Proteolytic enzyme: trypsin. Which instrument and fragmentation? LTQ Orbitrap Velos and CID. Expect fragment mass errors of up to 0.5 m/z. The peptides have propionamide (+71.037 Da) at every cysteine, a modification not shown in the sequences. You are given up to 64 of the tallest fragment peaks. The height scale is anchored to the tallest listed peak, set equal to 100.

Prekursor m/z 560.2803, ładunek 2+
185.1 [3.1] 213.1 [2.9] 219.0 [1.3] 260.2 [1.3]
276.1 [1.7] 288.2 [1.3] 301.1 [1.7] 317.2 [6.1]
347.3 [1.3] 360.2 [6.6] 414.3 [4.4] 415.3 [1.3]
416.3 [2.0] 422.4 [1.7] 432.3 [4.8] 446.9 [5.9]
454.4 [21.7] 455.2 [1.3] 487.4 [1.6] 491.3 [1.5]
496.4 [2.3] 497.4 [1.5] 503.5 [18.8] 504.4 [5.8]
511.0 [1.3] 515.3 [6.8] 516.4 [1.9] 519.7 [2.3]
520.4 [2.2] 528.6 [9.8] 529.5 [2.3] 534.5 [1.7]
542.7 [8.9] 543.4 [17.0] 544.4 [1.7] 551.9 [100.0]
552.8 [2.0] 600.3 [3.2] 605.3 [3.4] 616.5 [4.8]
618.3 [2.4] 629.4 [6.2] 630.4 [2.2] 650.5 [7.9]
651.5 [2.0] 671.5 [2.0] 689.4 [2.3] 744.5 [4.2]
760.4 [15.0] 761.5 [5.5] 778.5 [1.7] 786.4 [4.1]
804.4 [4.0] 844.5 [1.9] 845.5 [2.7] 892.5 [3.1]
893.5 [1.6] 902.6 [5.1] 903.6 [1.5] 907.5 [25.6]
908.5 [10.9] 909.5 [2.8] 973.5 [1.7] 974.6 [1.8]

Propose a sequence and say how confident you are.
IVM(ox)MNPAAEK (prob. 99%)

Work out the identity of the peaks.
m/z 185.1: a2
m/z 213.1: b2
m/z 360.2: b3
m/z 454.4: y8(2+)
m/z 515.3: y5
m/z 516.4: y5 M+1
m/z 605.3: b5
m/z 629.4: y6
m/z 630.4: y6 M+1
m/z 760.4: y7
m/z 761.5: y7 M+1
m/z 907.5: y8
m/z 908.5: y8 M+1

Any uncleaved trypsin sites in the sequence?
Zero missed sites.

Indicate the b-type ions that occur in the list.
b2, b3 and b5.

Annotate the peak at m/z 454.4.
The peak at m/z 454.4 comes from y8(2+), that is, the last 8 residues (MMNPAAEK), charge 2+.

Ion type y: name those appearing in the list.
y5, y6, y7 and y8.